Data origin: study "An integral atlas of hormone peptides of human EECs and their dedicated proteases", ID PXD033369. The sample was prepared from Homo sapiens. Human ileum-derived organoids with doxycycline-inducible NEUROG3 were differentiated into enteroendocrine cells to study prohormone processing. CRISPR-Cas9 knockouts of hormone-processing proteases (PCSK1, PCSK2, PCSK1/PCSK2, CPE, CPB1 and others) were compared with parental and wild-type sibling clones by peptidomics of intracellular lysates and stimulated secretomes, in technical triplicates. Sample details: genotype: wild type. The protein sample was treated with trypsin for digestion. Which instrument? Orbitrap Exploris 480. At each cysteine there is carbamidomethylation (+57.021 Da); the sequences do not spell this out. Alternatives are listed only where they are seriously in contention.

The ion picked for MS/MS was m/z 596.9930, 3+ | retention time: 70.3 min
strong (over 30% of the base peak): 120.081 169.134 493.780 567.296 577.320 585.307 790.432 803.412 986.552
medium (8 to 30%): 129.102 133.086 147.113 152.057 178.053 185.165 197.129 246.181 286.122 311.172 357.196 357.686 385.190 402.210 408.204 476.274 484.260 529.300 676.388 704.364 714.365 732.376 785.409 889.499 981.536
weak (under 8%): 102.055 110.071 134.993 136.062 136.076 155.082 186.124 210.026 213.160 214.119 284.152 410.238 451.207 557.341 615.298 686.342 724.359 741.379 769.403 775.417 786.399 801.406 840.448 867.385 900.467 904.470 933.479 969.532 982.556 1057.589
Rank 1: PGMVVTFAPVNVTTEVK
Posterior probability: 99%
Runners-up: none found
PTMs: none
Calculated mass: 1787.9492 Da
Error: +4.5 ppm
Share of listed intensity explained: 77%
Bond coverage: 14 of 16
Fragment annotation: 120.081 is imm(F), 986.552 is y9, 493.780 is y9^2+, 790.432 is y7, 567.296 is b6-18, 585.307 is b6, 803.412 is b8, 577.320 is y5, 169.134 is int(PV-28), 732.376 is b7, 385.190 is b4, 484.260 is b5, 889.499 is y8, 714.365 is b7-18, 676.388 is y6, 197.129 is int(PV), 311.172 is int(PVN), 529.300 is y10^2+, 286.122 is b3, 246.181 is y2, 129.102 is y1-18, 785.409 is b8-18, 357.196 is a4, 147.113 is y1, 476.274 is y4, 1057.589 is y10, 969.532 is y9-17, 900.467 is b9, 186.124 is int(VN-28), 775.417 is a8, 155.082 is b2, 102.055 is imm(E), 410.238 is int(PVNV), 214.119 is int(VN)